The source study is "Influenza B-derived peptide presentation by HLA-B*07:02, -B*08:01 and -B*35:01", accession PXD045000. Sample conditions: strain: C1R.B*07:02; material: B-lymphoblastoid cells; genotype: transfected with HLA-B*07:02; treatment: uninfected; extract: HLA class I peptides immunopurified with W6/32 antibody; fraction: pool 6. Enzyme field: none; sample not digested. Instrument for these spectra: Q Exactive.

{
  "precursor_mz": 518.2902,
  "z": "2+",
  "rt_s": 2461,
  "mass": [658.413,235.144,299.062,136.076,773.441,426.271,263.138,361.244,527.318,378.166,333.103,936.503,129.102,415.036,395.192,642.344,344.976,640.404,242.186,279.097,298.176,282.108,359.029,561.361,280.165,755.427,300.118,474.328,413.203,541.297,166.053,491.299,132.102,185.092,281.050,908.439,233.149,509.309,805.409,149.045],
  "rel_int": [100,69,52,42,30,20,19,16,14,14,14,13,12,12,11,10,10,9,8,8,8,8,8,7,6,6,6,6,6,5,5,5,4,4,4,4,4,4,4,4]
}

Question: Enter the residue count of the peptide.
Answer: 9 residues in total.

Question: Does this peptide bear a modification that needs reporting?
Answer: Negative.

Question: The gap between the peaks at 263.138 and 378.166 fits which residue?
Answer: Gap of 115.028 observed, consistent with residue mass 115.027 for aspartate (D).

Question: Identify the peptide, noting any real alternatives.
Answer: VYDPSLKTL (near certain, 99%)

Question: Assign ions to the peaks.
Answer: 132.102 = y1, 136.076 = immonium Y, 185.092 = internal PS, 233.149 = y2, 235.144 = a2, 242.186 = internal LK, 263.138 = b2, 279.097 = internal YD, 280.165 = internal PSL-H2O, 282.108 = internal DPS-H2O, 298.176 = internal PSL, 300.118 = internal DPS, 361.244 = y3, 378.166 = b3, 413.203 = internal DPSL, 426.271 = internal PSLK, 474.328 = y4, 527.318 = internal PSLKT, 561.361 = y5, 640.404 = y6-H2O, 658.413 = y6, 755.427 = y7-H2O, 773.441 = y7, 936.503 = y8

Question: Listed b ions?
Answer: b2 and b3.